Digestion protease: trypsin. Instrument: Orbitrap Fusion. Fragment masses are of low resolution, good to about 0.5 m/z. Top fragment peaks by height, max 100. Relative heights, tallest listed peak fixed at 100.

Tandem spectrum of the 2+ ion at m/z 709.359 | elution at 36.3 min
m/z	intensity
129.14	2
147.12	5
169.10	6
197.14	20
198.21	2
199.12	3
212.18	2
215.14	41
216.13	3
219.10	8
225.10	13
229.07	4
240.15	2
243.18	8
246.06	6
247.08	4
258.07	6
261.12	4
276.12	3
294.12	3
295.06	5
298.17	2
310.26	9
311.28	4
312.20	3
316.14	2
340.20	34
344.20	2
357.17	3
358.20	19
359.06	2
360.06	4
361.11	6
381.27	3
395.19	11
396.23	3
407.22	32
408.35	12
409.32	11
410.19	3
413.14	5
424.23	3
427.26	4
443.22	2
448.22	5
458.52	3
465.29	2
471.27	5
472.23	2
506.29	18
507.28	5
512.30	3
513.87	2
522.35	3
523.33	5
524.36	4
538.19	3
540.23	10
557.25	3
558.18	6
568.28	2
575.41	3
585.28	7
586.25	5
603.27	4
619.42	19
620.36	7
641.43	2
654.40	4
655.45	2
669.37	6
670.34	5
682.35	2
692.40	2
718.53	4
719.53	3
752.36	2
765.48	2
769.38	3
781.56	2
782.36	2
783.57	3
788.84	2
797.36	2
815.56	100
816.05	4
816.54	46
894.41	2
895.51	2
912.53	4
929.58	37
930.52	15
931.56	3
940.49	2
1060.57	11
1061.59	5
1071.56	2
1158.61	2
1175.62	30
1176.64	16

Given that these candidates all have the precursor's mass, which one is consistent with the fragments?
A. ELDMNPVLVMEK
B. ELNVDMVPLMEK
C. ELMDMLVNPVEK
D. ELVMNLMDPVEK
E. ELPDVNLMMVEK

Option: A; peptide: ELDMNPVLVMEK. Matched b and y ion counts: 17 for A, 9 for B, 10 for C, 7 for D and 9 for E.

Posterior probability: 0.99
Ion assignments:
147.12 → y1 +K
276.12 → y2 +E
407.22 → y3 +M
506.29 → y4 +V
619.42 → y5 +L
718.53 → y6 +V
815.56 → y7 +P
929.58 → y8 +N
1060.57 → y9 +M
1175.62 → y10 +D
243.18 → b2 +EL
358.20 → b3 +D
603.27 → b5 +MN
129.14 → y1-H2O
1158.61 → y10-NH3
225.10 → b2-H2O
340.20 → b3-H2O
471.27 → b4-H2O
585.28 → b5-H2O
682.35 → b6-H2O
782.36 → b7-NH3
895.51 → b8-NH3
215.14 → a2
359.06 → b3+i
408.35 → y3+i
507.28 → y4+i
620.36 → y5+i
930.52 → y8+i
1061.59 → y9+i
1176.64 → y10+i